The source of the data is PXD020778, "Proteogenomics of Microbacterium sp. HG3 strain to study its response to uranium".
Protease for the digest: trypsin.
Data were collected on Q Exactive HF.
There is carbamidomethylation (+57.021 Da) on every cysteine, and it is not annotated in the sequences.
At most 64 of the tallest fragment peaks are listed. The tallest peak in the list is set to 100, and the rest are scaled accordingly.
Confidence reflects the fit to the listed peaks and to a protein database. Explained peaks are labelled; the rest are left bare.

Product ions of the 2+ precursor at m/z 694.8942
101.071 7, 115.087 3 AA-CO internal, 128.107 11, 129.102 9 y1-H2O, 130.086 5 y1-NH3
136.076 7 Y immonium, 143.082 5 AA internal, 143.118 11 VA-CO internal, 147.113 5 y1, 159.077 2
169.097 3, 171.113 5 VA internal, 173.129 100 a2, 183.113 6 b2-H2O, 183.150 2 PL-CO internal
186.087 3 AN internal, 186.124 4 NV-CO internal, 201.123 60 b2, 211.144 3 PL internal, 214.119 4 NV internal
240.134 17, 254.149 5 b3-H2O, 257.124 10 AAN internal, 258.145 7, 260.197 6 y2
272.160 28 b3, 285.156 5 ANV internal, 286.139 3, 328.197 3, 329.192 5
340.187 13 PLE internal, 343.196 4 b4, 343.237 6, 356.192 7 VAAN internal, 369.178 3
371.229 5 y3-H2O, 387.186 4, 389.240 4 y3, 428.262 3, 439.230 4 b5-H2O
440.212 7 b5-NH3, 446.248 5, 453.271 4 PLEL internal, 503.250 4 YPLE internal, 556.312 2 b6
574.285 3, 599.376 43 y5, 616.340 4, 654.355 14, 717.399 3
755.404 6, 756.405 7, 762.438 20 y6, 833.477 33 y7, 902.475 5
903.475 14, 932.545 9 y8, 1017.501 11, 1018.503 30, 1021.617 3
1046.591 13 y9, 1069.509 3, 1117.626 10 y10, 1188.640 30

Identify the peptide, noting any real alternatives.
1. TVAANVAYPLELK 0.99
Further peaks fit a co-eluting peptide: VTGIDFTPEVGPR, 2+, precursor 694.36. Ions: b3 258.145, y3 329.192, y4 428.262, y6 654.355, y7 755.404, y8 902.475, y9 1017.501